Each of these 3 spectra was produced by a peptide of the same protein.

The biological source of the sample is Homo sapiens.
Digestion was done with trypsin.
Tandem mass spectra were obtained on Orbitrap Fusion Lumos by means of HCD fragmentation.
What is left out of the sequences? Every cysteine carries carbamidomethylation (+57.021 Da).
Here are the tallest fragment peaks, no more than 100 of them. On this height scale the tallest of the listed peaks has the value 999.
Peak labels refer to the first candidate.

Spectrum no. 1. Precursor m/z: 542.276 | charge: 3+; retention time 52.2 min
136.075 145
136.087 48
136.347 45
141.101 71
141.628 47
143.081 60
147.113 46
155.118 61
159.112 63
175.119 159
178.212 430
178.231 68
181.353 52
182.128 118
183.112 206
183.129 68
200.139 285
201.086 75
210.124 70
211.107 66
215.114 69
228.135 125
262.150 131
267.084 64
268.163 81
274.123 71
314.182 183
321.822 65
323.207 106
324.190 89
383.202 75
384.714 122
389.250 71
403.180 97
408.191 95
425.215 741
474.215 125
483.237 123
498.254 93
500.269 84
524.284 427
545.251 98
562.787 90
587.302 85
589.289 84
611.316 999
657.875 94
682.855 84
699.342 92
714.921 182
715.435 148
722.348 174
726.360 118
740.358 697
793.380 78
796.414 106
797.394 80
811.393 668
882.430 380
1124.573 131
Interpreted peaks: y(1) +R (175.119); y(2) +S (262.150); y(3) +Y (425.215); y(4) +V (524.284); y(5) +S (611.316); y(6) +E (740.358); y(7) +A (811.393); y(8) +A (882.430); y(9) +K(gg) (1124.573); y(9)++ (562.787); y(11)++ +LC (699.342); b(2) +QV (228.135); y(3)-NH3 (408.191); y(6)-H2O (722.348); y(7)-H2O (793.380); b(2)-H2O (210.124); b(2)-NH3 (211.107); b(3)-H2O (323.207); b(3)-NH3 (324.190); b(4)-H2O (483.237); b(5)-NH3 (726.360); b(6)-H2O (796.414); b(6)-NH3 (797.394); a(2) (200.139); int(AA) (143.081); int(AE) (201.086); int(LC) (274.123); int(K(gg)A) (314.182); int(CK(gg)A) (474.215); int(CK(gg)AA) (545.251); immonium Y (136.075)
Peptide call: QVLCK(gg)AAESVYSR
Certainty: 0.99

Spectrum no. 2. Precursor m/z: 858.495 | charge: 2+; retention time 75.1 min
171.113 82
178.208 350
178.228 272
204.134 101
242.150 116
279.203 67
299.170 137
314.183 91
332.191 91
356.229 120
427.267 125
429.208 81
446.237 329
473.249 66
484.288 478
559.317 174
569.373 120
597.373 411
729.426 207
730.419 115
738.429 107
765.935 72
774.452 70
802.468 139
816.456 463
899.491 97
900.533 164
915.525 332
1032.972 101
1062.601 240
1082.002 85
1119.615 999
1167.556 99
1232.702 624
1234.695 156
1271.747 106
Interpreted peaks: y(2) +GK (204.134); y(3) +Q (332.191); y(4) +N (446.237); y(5) +I (559.317); y(7) +GL (729.426); y(8) +S (816.456); y(9) +V (915.525); y(10) +F (1062.601); y(11) +G (1119.615); y(12) +L (1232.702); b(2) +LG (171.113); b(3) +A (242.150); b(4) +K(gg) (484.288); b(5) +L (597.373); b(8) +GFV (900.533); y(3)-H2O (314.183); y(4)-NH3 (429.208); a(5) (569.373); int(K(gg)L) (356.229); int(AK(gg)L) (427.267)
Peptide call: LGAK(gg)LGFVSGLINQGK
Certainty: 0.99

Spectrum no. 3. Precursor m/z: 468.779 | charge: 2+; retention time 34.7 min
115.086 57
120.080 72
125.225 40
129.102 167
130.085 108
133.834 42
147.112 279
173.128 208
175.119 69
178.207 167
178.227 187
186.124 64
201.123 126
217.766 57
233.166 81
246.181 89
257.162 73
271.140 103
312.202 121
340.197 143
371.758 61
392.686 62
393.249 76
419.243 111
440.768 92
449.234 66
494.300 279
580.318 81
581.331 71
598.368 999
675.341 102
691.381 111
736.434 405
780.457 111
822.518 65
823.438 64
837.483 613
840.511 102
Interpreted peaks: y(1) +K (147.112); y(2) +V (246.181); y(3) +F (393.249); y(4) +T (494.300); y(5) +K(gg) (736.434); y(6) +T (837.483); y(6)++ (419.243); b(2) +VT (201.123); b(5) +K(gg)TF (691.381); y(1)-H2O (129.102); y(1)-NH3 (130.085); a(2) (173.128); immonium F (120.080)
Peptide call: VTK(gg)TFVK
Certainty: 0.99

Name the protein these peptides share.
V-type proton ATPase 116 kDa subunit a 2 (ATP6V0A2, Q9Y487).

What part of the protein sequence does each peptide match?
VTKTFVK (134-140), LGAKLGFVSGLINQGK (169-184), QVLCKAAESVYSR (286-298).

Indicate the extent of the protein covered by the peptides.
36 of its 856 residues (4%).